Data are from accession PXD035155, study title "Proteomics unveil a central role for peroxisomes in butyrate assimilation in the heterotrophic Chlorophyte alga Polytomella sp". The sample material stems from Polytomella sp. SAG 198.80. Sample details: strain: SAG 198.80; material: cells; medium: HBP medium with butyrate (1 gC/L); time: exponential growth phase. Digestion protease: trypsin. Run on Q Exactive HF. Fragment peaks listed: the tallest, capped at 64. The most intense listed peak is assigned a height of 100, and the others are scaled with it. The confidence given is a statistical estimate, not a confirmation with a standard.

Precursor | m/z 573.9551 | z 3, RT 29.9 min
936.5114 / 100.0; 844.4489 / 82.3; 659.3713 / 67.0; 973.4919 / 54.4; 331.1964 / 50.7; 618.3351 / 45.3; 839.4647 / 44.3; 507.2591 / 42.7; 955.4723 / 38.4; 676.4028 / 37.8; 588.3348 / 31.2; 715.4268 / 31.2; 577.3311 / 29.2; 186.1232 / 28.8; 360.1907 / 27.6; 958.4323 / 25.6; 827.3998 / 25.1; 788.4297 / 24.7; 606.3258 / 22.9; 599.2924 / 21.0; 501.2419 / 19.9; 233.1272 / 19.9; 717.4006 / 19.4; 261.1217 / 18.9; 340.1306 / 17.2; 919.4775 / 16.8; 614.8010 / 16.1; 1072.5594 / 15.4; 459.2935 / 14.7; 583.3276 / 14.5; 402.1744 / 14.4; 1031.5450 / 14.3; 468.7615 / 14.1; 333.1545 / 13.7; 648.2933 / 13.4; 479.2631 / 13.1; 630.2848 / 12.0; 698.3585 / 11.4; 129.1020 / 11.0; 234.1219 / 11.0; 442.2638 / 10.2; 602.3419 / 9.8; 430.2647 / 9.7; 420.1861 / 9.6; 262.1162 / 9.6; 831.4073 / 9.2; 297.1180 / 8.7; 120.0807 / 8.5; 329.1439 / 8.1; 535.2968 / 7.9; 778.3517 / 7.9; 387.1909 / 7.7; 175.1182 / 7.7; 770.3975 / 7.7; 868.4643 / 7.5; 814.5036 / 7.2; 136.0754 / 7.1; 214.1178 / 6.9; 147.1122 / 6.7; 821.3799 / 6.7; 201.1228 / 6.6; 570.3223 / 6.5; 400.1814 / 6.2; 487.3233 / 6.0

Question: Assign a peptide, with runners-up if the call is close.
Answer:
1. NFASVEVEGQAEQALK | 0.99

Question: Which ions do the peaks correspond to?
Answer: 120.08 -> F immonium, 129.10 -> y_1-H2O, 147.11 -> y_1, 234.12 -> a_2, 262.12 -> b_2, 329.14 -> QAE internal, 333.15 -> b_3, 400.18 -> AEQA internal, 402.17 -> b_4-H2O, 420.19 -> b_4, 442.26 -> y_4-NH3, 459.29 -> y_4, 501.24 -> b_5-H2O, 570.32 -> y_5-H2O, 588.33 -> y_5, 630.28 -> b_6-H2O, 648.29 -> b_6, 659.37 -> y_6, 770.40 -> y_7-NH3, 844.45 -> y_8, 955.47 -> y_9-H2O, 973.49 -> y_9, 1072.56 -> y_10

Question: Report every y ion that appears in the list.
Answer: y1, y4, y5, y6, y8, y9 and y10.

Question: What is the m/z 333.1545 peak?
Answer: m/z 333.1545 is b_3: the first 3 residues (NFA), charge 1+.

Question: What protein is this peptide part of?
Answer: Uncharacterized protein (PPAR00522_LOCUS7895, A0A7S0YI07, Polytomella parva), residues 74 to 89.